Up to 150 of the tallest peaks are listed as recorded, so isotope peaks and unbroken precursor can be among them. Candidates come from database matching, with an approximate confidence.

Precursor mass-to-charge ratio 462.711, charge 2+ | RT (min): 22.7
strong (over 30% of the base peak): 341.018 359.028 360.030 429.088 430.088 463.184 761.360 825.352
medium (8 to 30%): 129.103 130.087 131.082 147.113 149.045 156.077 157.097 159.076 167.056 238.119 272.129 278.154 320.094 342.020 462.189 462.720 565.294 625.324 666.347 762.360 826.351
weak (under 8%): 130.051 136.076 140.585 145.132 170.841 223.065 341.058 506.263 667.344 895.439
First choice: VGDM[Oxidation]VEMK
Conf.: 99%
Calculated monoisotopic mass: 923.4092 Da
Matched intensity: 22%
Explained peaks: a2 (129.103), y1-NH3 (130.087), y1 (147.113), b2 (157.097), b3 (272.129), y2 (278.154), int GDM[Oxidation] (320.094), y4 (506.263), y7 (825.352), y7 isotope (826.351)

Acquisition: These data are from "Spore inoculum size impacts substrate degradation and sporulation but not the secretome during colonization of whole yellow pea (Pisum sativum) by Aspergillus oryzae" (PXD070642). Species listed for the study: Lathyrus oleraceus and Aspergillus oryzae RIB40. Experimental condition: material: aqueous extract of colonized pea; time: 7 days; medium: whole yellow pea (solid-state fermentation). Cleaved with trypsin. Note that the instrument was Orbitrap Exploris 480.